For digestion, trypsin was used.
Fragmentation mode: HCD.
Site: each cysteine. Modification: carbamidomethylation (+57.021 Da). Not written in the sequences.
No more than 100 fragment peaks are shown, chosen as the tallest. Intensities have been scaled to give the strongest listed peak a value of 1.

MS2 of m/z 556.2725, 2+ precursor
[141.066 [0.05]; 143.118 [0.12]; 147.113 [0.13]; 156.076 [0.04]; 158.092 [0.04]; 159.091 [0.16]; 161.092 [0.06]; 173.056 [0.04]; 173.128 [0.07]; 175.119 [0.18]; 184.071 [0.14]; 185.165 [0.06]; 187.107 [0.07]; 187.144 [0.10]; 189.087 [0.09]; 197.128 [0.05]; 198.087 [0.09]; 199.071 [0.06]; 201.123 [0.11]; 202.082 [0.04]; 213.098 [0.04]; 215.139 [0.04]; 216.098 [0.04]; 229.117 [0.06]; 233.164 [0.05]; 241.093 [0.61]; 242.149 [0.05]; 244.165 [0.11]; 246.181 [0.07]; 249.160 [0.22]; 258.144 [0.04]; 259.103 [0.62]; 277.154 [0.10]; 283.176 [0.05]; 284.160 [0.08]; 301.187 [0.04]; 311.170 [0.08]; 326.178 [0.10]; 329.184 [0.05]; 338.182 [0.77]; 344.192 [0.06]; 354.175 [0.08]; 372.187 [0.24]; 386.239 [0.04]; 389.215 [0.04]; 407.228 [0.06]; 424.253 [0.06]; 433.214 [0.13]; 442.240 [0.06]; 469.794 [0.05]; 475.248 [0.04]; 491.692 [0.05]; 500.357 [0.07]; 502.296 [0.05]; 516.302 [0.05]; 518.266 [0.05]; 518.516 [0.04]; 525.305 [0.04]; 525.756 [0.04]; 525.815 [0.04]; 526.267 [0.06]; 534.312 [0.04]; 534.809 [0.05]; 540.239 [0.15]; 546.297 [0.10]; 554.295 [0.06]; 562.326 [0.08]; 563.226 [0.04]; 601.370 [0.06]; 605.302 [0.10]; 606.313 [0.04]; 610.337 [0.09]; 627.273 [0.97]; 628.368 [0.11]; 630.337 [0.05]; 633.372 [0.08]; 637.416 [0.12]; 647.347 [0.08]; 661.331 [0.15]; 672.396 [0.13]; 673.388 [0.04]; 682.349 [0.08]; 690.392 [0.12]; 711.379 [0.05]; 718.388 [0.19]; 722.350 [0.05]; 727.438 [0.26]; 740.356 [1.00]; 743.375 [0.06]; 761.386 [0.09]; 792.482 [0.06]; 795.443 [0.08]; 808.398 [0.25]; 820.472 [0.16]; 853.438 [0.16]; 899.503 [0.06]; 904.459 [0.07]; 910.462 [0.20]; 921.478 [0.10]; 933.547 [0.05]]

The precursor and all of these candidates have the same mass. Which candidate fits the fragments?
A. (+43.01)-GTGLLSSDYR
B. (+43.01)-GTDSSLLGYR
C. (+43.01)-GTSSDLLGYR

Answer: A
Counting the matched b and y ions gives 10 for A, 5 for B and 4 for C.

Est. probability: 0.99
Marked peaks:
| m/z | ion |
|---|---|
| 175.119 | y1+ |
| 338.182 | y2+ |
| 540.239 | y4+ |
| 627.273 | y5+ |
| 740.356 | y6+ |
| 853.438 | y7+ |
| 910.462 | y8+ |
| 202.082 | b2+ |
| 259.103 | b3+ |
| 372.187 | b4+ |
| 158.092 | y1-NH3+ |
| 722.350 | y6-H2O+ |
| 184.071 | b2-H2O+ |
| 241.093 | b3-H2O+ |
| 354.175 | b4-H2O+ |
| 554.295 | b6-H2O+ |
| 344.192 | a4+ |
| 173.128 | int(LS-CO) |
| 201.123 | int(LS) |